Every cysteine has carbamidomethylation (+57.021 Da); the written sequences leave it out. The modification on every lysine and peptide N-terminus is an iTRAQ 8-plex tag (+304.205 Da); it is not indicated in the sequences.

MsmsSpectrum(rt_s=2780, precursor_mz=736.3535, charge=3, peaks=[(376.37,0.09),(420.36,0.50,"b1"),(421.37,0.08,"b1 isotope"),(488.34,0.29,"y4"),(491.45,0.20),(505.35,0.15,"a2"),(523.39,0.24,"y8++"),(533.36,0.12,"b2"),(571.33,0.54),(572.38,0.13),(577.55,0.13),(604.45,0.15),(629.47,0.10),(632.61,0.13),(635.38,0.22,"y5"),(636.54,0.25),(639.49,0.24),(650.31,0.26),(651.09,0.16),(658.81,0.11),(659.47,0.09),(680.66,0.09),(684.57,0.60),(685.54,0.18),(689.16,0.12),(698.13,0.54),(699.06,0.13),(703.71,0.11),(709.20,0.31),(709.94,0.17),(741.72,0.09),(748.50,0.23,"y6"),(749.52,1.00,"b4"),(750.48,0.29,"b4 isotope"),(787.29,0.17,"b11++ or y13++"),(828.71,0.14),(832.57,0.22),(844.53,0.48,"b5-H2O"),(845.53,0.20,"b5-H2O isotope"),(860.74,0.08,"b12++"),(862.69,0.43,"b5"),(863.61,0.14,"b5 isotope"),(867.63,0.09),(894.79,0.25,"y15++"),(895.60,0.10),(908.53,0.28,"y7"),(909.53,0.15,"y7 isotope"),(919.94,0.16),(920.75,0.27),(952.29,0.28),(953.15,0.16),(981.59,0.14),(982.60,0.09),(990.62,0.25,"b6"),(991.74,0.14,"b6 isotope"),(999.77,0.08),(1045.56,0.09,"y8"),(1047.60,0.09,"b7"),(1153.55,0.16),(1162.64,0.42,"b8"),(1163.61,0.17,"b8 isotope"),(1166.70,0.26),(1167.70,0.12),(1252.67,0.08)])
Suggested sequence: DLTDLQGDHCIM(ox)GQQR
Estimated confidence: near certain, 99%
Formula: C82[13C]7H147N28[15N]O32S2
Monoisotopic mass: 2206.0414 Da
Mass error: -1.2 ppm
Share of listed intensity explained: 47%
Backbone bonds with an ion: 11 of 15
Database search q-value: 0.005
Precursor neutral mass: 2206.039 Da
Cleavage: one end was not made by the enzyme
Residues the ladder does not order: T3-D4, G13-R16

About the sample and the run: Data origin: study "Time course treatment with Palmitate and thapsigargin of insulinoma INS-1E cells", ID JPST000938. The specimen is from Rattus rattus. Proteins digested, iTRAQ 8-plex labelled, pooled, fractionated by liquid chromatography (fractions each run separately), analysed by LC-MS/MS on LTQ Orbitrap Velos. The sample: material: INS-1E insulinoma cells; strain: INS-1E. Protein cleavage by trypsin. Mass spectrometer LTQ Orbitrap Velos, fragmentation CID. The fragment scans are low resolution (about ±0.5 m/z).